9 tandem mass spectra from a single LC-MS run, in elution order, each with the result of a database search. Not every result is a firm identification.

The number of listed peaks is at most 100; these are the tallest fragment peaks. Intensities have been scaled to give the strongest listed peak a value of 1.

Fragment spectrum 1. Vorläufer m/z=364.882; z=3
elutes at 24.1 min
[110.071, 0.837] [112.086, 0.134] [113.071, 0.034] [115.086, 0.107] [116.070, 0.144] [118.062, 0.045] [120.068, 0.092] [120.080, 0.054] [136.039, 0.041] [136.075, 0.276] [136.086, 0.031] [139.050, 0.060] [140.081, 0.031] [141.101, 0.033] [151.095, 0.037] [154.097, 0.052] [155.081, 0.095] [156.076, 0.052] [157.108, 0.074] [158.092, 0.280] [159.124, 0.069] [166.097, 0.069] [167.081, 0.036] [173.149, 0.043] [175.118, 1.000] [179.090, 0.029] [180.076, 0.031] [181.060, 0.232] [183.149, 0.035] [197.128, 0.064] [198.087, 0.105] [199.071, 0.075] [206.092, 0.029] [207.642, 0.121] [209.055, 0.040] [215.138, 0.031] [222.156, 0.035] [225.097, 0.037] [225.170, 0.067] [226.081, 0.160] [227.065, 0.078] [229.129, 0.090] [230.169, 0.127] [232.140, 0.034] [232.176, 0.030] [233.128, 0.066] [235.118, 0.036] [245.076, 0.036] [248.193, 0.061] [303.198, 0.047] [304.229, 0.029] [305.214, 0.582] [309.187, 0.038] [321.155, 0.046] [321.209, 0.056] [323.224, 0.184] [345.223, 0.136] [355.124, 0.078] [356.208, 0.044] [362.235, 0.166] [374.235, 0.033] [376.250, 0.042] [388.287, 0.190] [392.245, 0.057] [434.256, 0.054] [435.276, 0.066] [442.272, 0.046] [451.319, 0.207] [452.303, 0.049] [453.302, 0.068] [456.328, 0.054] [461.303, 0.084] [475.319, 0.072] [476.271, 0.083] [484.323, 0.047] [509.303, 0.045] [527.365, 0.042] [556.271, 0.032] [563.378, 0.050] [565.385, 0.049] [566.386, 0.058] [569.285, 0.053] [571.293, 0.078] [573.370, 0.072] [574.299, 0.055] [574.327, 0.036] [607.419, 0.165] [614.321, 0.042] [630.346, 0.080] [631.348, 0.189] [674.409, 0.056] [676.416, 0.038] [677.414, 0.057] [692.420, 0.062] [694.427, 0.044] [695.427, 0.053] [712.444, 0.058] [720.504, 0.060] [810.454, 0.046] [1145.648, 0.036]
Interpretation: no reliable match

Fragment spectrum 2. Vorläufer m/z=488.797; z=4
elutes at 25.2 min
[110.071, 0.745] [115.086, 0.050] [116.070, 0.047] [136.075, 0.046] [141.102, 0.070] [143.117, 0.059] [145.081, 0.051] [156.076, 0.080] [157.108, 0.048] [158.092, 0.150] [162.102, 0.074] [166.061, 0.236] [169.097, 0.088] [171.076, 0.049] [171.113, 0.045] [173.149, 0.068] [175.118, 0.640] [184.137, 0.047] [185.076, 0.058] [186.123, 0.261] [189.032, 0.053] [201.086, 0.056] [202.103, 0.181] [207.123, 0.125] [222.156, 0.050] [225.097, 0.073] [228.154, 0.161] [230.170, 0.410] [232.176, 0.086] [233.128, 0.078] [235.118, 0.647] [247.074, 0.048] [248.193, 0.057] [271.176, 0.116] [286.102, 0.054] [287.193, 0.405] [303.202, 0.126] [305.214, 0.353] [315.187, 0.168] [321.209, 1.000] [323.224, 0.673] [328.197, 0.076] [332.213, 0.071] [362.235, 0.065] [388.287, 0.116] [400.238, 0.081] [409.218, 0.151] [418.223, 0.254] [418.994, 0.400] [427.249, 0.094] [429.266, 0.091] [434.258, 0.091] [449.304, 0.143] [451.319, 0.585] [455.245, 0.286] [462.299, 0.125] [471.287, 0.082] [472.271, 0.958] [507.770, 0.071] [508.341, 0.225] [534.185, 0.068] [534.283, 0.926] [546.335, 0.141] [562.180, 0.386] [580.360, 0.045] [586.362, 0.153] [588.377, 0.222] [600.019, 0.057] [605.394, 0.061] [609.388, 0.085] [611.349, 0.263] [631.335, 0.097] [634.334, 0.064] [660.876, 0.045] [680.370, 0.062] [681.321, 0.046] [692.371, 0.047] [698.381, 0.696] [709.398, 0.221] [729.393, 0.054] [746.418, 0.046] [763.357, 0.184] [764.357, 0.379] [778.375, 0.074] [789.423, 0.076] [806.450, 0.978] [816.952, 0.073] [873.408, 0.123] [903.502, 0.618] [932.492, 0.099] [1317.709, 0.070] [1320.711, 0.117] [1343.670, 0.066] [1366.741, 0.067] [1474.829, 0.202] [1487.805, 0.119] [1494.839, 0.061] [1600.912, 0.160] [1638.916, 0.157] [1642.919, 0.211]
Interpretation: no confident match

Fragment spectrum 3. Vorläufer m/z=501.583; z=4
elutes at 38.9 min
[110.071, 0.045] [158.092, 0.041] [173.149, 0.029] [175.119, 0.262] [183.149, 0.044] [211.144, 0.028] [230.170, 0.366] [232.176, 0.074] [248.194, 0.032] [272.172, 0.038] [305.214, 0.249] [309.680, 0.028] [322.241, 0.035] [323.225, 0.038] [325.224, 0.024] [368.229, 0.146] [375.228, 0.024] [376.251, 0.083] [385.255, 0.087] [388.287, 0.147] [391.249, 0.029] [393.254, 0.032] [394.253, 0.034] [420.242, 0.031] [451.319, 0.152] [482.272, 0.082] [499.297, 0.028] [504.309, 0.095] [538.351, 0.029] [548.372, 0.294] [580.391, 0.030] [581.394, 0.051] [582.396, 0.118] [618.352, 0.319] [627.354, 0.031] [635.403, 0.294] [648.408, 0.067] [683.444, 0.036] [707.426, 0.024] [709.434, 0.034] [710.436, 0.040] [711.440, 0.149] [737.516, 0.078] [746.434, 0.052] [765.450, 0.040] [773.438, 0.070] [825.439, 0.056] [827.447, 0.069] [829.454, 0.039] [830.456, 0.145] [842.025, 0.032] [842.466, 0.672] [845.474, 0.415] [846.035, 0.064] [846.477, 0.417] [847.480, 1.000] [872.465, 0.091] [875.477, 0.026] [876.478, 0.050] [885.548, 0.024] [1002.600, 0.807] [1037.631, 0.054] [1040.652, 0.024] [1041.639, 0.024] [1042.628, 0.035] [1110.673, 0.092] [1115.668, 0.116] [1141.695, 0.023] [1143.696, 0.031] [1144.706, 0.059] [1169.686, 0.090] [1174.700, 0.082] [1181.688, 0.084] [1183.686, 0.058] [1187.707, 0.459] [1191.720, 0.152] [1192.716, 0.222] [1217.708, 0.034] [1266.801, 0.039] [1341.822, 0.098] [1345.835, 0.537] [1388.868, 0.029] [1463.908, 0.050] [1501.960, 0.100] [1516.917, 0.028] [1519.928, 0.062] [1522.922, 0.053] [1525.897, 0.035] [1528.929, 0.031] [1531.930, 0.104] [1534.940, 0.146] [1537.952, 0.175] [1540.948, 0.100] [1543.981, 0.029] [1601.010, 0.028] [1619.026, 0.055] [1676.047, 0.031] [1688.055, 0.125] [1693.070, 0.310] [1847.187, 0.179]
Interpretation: no peptide assigned

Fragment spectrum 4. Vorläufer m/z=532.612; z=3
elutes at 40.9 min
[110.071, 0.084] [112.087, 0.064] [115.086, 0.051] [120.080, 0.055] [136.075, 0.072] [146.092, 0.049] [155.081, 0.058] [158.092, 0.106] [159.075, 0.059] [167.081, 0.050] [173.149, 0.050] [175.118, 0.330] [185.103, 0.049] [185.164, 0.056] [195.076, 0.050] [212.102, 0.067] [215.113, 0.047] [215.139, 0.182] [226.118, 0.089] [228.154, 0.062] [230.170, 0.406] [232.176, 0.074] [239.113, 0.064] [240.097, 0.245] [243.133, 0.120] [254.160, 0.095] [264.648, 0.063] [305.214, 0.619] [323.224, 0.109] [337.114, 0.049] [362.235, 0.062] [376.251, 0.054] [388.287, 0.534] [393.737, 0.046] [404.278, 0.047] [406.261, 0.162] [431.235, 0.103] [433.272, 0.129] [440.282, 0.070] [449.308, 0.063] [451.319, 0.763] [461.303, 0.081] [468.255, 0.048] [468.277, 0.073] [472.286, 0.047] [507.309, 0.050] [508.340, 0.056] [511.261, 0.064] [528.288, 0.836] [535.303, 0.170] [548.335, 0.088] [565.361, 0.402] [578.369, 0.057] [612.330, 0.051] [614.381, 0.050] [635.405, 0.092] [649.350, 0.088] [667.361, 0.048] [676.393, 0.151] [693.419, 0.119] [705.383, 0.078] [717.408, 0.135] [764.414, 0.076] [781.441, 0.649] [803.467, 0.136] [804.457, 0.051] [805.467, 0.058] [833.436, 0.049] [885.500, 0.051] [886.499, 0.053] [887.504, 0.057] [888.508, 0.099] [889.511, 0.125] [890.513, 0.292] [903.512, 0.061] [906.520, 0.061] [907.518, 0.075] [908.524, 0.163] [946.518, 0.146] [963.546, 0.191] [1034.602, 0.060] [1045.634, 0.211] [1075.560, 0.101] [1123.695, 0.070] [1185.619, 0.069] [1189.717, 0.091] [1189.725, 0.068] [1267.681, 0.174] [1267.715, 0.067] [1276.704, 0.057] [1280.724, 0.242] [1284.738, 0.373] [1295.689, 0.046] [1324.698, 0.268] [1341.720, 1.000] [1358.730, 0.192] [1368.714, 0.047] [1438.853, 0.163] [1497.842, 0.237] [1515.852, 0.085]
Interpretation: no peptide assigned

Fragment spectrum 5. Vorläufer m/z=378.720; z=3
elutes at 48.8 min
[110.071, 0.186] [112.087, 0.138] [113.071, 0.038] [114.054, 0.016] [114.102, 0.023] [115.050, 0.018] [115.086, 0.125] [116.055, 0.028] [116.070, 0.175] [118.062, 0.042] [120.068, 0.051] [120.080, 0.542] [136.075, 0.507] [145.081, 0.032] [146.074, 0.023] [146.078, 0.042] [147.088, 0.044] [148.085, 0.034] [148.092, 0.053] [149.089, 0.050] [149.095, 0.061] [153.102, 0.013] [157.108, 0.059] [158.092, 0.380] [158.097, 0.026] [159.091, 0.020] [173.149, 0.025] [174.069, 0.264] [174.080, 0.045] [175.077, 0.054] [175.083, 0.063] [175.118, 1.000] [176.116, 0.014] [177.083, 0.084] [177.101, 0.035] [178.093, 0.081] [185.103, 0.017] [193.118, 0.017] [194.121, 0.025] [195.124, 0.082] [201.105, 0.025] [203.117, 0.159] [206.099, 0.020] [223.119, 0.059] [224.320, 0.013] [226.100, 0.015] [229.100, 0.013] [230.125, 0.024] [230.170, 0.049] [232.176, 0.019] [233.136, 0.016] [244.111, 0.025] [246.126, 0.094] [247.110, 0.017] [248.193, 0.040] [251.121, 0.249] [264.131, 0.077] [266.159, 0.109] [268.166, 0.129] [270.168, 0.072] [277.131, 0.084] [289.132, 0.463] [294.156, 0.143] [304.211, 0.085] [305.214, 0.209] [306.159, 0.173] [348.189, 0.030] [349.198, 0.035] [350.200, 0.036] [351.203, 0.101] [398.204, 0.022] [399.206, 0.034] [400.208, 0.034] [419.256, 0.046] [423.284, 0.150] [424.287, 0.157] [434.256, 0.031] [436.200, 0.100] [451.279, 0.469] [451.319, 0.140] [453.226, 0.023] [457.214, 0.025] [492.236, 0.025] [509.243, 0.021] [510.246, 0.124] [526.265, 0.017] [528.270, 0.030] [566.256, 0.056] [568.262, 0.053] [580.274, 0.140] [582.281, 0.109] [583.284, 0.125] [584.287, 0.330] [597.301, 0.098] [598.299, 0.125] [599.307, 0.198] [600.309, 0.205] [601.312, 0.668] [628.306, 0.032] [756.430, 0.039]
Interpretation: unassigned

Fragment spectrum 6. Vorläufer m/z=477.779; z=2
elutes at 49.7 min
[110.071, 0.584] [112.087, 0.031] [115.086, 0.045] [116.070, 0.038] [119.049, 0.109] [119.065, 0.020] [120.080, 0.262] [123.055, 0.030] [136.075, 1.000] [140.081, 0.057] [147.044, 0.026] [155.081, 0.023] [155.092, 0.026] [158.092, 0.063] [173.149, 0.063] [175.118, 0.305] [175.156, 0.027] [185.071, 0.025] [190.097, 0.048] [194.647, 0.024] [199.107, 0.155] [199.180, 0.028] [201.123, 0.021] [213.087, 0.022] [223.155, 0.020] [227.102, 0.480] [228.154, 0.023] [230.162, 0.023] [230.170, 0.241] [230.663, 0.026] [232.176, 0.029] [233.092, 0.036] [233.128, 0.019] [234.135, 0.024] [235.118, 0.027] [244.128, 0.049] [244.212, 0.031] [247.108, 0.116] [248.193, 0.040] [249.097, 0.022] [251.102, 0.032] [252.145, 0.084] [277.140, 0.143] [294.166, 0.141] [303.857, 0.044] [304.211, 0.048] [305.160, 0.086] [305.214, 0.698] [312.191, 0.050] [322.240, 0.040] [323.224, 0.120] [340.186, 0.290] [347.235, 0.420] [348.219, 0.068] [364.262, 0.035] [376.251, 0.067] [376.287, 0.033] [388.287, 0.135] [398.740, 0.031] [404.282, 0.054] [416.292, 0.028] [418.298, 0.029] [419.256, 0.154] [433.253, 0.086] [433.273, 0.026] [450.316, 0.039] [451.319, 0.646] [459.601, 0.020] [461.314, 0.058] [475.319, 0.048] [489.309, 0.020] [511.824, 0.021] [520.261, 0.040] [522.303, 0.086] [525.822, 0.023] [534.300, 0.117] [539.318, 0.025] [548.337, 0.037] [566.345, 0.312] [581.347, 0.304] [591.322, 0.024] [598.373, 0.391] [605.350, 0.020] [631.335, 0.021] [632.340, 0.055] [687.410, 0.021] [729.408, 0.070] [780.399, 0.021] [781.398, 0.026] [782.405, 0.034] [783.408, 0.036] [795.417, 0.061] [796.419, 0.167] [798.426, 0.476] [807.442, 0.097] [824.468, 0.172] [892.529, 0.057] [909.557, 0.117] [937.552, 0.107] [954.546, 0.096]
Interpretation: not identified

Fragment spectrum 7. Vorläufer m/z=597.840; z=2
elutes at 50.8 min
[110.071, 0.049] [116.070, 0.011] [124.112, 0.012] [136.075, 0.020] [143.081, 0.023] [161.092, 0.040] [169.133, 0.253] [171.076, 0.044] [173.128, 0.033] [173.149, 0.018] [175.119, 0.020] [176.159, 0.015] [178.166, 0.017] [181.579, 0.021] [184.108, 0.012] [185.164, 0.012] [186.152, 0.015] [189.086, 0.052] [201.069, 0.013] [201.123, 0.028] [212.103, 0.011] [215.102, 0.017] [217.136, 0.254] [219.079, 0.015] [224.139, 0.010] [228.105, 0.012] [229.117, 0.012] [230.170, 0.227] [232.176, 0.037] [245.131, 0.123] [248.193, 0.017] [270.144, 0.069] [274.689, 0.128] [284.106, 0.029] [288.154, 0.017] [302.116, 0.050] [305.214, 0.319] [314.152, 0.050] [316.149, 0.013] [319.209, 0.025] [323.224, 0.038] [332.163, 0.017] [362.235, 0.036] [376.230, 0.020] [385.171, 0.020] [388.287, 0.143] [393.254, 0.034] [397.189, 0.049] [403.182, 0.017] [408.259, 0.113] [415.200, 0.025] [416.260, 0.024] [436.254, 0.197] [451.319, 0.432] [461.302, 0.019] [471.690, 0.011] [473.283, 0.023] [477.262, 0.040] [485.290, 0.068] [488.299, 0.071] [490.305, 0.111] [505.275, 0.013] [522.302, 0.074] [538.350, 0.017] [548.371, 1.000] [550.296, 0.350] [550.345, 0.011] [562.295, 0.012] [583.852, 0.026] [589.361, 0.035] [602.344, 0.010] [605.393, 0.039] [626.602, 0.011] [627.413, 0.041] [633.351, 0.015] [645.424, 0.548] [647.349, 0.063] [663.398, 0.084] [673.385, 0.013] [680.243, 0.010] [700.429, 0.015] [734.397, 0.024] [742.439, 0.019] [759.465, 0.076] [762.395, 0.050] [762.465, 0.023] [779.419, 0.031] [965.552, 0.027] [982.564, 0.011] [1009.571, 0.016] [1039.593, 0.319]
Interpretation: unidentified

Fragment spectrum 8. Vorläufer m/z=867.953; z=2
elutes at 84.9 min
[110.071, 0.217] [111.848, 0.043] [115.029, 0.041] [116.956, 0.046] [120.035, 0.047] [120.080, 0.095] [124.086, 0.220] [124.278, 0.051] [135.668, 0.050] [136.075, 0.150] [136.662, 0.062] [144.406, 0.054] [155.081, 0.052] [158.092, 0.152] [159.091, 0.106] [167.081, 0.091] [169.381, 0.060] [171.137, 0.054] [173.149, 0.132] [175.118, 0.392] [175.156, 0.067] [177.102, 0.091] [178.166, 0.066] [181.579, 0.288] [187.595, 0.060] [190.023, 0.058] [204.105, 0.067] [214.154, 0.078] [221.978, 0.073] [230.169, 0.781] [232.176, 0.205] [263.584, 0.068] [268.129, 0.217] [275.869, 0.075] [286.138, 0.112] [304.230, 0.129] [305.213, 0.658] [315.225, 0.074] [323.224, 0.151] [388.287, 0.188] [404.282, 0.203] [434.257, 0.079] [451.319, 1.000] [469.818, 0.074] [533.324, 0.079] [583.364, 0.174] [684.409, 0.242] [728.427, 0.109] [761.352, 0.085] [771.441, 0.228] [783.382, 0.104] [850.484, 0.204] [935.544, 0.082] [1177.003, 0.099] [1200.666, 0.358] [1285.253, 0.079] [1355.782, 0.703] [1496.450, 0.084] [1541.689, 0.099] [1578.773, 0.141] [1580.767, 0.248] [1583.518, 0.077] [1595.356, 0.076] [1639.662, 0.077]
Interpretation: no confident match

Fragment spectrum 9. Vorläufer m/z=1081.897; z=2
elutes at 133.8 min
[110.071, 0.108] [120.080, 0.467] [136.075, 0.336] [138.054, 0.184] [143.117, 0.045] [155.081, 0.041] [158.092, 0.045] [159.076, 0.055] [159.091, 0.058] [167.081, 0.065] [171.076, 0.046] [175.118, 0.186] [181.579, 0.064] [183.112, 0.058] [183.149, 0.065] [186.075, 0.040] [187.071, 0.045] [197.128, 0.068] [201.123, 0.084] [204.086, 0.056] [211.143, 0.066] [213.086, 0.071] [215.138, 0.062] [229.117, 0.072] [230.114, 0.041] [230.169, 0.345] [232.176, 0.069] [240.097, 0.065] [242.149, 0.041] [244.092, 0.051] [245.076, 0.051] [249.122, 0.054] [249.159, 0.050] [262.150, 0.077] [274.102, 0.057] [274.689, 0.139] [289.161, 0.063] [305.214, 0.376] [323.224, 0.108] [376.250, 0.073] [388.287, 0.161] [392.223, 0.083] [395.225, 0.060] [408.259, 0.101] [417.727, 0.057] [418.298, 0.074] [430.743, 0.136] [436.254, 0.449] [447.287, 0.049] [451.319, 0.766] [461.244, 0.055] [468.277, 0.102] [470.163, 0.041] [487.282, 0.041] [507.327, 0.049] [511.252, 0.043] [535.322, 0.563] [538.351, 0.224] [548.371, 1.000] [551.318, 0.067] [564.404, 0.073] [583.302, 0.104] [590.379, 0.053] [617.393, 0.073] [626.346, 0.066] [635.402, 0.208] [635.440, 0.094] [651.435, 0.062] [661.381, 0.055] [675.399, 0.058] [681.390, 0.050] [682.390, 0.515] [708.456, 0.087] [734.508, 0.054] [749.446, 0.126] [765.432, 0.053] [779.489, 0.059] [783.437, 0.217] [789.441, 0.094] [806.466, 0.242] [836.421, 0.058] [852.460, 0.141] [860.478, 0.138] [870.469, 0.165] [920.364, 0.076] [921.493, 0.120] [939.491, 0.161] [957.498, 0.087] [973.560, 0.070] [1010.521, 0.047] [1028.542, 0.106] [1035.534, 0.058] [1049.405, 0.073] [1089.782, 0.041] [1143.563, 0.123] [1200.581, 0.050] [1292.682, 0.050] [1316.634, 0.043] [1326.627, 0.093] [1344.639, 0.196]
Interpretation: not identified

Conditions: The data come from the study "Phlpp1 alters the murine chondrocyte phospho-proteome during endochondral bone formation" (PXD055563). Origin (species): Mus musculus. Sample conditions: material: chondrocytes; extract: total protein (unenriched); fraction: 12. For digestion, trypsin was used. The instrument used was Orbitrap Fusion Lumos.